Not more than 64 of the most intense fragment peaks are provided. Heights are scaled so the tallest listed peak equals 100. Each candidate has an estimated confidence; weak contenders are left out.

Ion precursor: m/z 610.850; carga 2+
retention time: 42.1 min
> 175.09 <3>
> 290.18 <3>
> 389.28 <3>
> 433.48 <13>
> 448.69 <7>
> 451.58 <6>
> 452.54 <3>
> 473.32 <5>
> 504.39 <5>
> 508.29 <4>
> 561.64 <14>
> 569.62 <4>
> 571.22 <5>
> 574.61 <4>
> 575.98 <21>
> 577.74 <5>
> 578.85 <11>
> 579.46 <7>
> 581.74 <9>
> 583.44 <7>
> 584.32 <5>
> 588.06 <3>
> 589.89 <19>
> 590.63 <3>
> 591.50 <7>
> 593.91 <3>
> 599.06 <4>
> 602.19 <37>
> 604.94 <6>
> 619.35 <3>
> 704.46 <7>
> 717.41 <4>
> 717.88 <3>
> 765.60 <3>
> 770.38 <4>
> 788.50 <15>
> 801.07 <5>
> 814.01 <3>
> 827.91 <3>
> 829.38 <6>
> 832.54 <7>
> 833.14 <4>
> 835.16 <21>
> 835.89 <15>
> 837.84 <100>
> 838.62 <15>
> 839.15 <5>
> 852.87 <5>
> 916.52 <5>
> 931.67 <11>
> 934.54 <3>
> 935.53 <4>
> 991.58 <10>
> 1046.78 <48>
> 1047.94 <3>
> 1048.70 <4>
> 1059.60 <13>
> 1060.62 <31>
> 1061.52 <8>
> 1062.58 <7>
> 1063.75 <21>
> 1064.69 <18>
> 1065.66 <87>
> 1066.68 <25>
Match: [+304.2071]-QASLQVDR
Certainty: 0.99
Mods: a TMTpro tag on the N-terminus
Theoretical neutral mass: 1219.6845 Da
Matched intensity: 23%
Source protein: Contactin-associated protein-like 2 (Cntnap2, Q9CPW0)
Marked peaks: y1 at 175.09, y2 at 290.18, y3 at 389.28, y6 at 717.41, y7 at 788.50, b1 at 433.48, b2 at 504.39, b3 at 591.50, b4 at 704.46, b5 at 832.54, b6 at 931.67, b7 at 1046.78, b3-NH3 at 574.61, precursor-H2O^2 at 602.19, b7 isotope at 1047.94

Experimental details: Taxonomy: Mus musculus. Sample details: material: retina; mixed conditions: nine mouse strains at 4, 12 and 18 months, both sexes, plus pooled carrier channel. Digestion enzyme: trypsin. Spectra were recorded on Orbitrap Eclipse using CID fragmentation. The fragment scans are low resolution (about ±0.5 m/z).